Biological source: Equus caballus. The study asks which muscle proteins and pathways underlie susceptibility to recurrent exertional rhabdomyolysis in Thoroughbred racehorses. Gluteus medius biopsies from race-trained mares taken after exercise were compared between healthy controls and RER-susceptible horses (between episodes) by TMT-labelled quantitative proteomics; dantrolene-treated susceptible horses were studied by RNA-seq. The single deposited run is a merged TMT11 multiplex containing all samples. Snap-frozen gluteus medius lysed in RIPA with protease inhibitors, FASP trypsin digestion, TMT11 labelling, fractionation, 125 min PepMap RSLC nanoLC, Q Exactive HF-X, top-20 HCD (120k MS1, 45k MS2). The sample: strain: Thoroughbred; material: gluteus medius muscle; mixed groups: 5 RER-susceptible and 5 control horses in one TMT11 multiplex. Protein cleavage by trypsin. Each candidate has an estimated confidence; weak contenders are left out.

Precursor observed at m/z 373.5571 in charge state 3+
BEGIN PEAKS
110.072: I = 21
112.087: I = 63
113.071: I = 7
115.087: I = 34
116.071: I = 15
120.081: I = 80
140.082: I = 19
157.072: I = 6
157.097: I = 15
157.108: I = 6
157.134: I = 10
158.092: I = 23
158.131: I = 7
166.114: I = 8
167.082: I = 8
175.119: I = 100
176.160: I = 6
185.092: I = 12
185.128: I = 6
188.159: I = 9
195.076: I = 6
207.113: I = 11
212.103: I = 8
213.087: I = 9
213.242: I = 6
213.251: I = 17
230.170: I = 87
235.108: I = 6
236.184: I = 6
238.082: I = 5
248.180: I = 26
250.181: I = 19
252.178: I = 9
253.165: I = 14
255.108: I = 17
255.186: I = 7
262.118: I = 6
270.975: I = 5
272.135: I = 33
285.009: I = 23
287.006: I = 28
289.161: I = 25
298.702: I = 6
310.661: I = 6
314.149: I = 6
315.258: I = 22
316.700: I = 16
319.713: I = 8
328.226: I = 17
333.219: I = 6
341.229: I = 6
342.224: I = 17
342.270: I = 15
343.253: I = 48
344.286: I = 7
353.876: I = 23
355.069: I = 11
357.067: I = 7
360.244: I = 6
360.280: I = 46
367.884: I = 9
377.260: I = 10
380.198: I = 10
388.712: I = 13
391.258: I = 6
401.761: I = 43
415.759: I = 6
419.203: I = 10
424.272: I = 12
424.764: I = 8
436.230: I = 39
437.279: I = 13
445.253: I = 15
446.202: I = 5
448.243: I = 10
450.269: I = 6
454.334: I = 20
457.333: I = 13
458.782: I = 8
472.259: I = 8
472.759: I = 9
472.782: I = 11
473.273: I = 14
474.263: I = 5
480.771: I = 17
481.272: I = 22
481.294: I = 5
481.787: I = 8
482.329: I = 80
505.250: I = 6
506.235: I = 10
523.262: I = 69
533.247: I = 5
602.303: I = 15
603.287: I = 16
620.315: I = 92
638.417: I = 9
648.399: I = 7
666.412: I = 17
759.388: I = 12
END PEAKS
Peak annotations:
175.119 y1
620.315 y5
230.170 intact tag
120.081 imm. F
482.329 b2-NH3
523.262 y4
112.087 imm. R-NH3
343.253 b1
436.230 y3
272.135 y2-NH3
289.161 y2
158.092 y1-NH3
315.258 a1
250.181 b2²⁺
342.224 b4²⁺
666.412 b4-NH3
603.287 y5-NH3
157.097 internal PS-CO
602.303 y5-H2O
388.712 y6²⁺
185.092 internal PS
759.388 y6-NH3
472.782 b6²⁺
207.113 internal SF-CO
380.198 y6-NH3²⁺
419.203 y3-NH3
506.235 y4-NH3
367.884 precursor-NH3³⁺
167.082 internal PS-H2O
310.661 y5²⁺
505.250 y4-H2O
157.108 y1-H2O
415.759 b5²⁺
262.118 internal FN
333.219 b4-H2O²⁺
235.108 internal SF
446.202 internal PSFN
What it could be: {"(tmt)-LRPSFNR": "secure"}
Modified residues: a TMT 6/10/11-plex tag on the N-terminus; Elemental formula: C47[13C]4H84N15[15N]O12; Calculated monoisotopic mass: 1117.6559 Da; Intensity explained: 57%; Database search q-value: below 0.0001; Protein: Myozenin 3 (MYOZ3, F7CA91); Order not fixed by the main ion series: none